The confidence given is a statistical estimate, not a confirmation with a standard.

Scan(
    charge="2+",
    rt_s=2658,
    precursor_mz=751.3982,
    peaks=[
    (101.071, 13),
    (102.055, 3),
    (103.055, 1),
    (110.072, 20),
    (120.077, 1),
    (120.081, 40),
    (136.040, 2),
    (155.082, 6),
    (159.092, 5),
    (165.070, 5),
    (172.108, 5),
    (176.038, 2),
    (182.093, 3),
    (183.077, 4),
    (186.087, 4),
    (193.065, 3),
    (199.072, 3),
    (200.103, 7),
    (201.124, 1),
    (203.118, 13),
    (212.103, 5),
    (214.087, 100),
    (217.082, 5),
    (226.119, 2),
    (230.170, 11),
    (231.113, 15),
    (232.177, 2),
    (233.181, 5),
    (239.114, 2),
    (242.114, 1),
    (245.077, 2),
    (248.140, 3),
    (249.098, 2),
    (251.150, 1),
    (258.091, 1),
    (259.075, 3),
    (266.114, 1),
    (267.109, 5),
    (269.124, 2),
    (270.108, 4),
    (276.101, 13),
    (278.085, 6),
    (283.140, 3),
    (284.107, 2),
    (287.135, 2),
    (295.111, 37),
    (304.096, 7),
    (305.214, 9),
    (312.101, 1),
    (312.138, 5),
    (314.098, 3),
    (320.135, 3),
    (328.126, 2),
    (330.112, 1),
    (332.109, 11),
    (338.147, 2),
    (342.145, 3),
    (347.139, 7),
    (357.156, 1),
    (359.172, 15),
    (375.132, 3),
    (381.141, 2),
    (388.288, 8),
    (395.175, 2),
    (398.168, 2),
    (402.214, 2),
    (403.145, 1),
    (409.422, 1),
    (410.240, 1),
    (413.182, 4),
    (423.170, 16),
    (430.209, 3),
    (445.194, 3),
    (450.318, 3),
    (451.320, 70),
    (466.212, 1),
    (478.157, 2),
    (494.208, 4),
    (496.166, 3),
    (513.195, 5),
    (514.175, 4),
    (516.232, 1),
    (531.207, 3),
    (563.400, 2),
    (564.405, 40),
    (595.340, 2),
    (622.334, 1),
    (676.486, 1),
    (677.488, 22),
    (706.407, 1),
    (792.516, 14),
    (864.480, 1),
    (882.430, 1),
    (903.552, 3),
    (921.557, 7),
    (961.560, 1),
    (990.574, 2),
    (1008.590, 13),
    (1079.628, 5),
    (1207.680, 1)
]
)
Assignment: FM(ox)QASEDLLK(tmtpro)
Confidence: 99%
Close rivals: none found
Calculated monoisotopic mass: 1500.7819 Da
Precursor error: -0.0 ppm
Matched intensity: 51%
Bonds covered: 8 of 9
Neutral mass: 1500.782 Da
Labelled peaks: 451.320 is y1+ | 120.081 is immonium F | 564.405 is y2+ | 295.111 is b2+ | 677.488 is y3+ | 423.170 is b3+ | 231.113 is b2-CH4SO+ | 359.172 is b3-CH4SO+ | 792.516 is y4+ | 101.071 is immonium Q | 1008.590 is y6+ | 332.109 is int(SED) | 305.214 is whole tag | 347.139 is int(M(ox)QA) | 921.557 is y5+ | 1079.628 is y7+ | 494.208 is b4+ | 102.055 is immonium E | 430.209 is b4-CH4SO+ | 314.098 is int(SED-H2O) | 903.552 is y5-H2O+ | 445.194 is int(SEDL) | 269.124 is int(QAS-H2O) | 990.574 is y6-H2O+ | 287.135 is int(QAS) | 395.175 is a3+ | 595.340 is y8-H2O++ | 403.145 is int(ASED) | 1207.680 is y8+ | 466.212 is a4+

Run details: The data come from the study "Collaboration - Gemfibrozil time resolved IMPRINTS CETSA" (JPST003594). Taxon: Homo sapiens. Sample conditions: strain: PC3; fraction: 7. The enzyme used for digestion was trypsin. Fragmentation was carried out by HCD, with Q Exactive as the instrument.